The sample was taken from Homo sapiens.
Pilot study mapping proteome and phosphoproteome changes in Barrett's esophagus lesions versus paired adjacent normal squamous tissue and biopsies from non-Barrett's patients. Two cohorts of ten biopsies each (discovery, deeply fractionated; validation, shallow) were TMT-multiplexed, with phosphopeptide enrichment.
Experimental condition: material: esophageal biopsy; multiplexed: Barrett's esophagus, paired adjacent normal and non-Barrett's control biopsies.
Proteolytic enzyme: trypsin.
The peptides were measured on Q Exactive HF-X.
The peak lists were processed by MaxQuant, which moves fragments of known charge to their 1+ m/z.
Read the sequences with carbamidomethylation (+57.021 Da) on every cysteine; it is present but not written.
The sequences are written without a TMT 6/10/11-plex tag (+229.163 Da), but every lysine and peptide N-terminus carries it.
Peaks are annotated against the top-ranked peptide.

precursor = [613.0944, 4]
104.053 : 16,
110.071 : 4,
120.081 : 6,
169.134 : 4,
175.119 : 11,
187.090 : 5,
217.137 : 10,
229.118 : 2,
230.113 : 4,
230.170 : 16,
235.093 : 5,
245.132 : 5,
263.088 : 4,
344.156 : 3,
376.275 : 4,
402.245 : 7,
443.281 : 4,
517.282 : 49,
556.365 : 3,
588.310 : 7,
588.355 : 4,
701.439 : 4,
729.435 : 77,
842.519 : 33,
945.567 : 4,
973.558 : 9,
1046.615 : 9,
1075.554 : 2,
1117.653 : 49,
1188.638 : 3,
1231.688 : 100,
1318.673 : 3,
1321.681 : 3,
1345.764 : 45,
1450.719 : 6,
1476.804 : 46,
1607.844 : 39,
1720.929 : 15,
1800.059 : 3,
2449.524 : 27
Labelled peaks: 175.119 y1, 402.245 y3, 588.310 y5, 945.567 y6, 1046.615 y7, 1117.653 y8, 1345.764 y10, 1476.804 y11, 1607.844 y12, 1720.929 y13, 517.282 b3, 729.435 b5, 842.519 b6, 973.558 b7, 701.439 a5, 217.137 internal-IM-CO, 229.118 internal-LD, 235.093 internal-MM-CO, 245.132 internal-IM, 263.088 internal-MM, 104.053 M immonium, 230.170 tag ion
Putative peptide: TADVIIMMLDATKGEVQR, probability 99%
Mods: only the fixed ones
Monoisotopic mass: 2448.3486 Da
Mass error: -0.0 ppm
Share of listed intensity explained: 71%
Cleavages seen: 11 of 17
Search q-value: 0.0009
Protein match: Developmentally-regulated GTP-binding protein 2 (DRG2, P55039)
Position in protein: 139-156
Measured neutral mass: 2448.348 Da